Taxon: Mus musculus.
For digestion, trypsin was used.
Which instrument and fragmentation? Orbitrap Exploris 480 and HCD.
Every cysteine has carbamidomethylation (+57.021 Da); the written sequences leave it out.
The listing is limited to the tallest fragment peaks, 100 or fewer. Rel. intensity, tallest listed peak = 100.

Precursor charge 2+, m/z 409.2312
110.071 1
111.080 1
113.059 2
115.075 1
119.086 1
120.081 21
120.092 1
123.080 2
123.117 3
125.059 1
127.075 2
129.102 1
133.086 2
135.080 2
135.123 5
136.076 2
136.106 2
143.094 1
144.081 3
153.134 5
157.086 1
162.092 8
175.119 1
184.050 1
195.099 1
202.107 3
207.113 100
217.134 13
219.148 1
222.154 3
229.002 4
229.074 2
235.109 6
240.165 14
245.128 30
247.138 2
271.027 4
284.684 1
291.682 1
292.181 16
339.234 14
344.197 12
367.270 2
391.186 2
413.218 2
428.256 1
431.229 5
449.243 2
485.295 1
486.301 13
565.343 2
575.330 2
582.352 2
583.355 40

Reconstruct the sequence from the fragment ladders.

In neutral form, the 2+ precursor at m/z 409.2312 has a mass of 816.448 Da.

y series, read from the C-terminus, starting from water plus a proton (19.018):
y1 153.134: +134.116 = K(+6.02)
y2 240.165: +87.031 = S
y3 339.234: +99.069 = V
y4 486.301: +147.067 = F
y5 583.355: +97.054 = P
How far from the last y ion to MH+? 234.10 = tentatively A + Y, or F + S, or H + P, order unknown

Reading, N- to C-terminus: (234.10 Da)PFVSK(+6) (unresolved stretches are given as masses).

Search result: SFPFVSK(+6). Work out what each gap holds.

The gap of 234.10 is SF, calculated 234.100.
The peptide's calculated mass is 816.448 Da.

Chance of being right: 0.99
Annotation: 120.081 [F immonium], 135.123 [y1-H2O], 136.106 [y1-NH3], 153.134 [y1], 207.113 [a2], 217.134 [internal FP-CO], 222.154 [y2-H2O], 235.109 [b2], 240.165 [y2], 245.128 [internal FP], 292.181 [y5++], 339.234 [y3], 344.197 [internal PFV], 431.229 [internal PFVS], 486.301 [y4], 565.343 [y5-H2O], 583.355 [y5]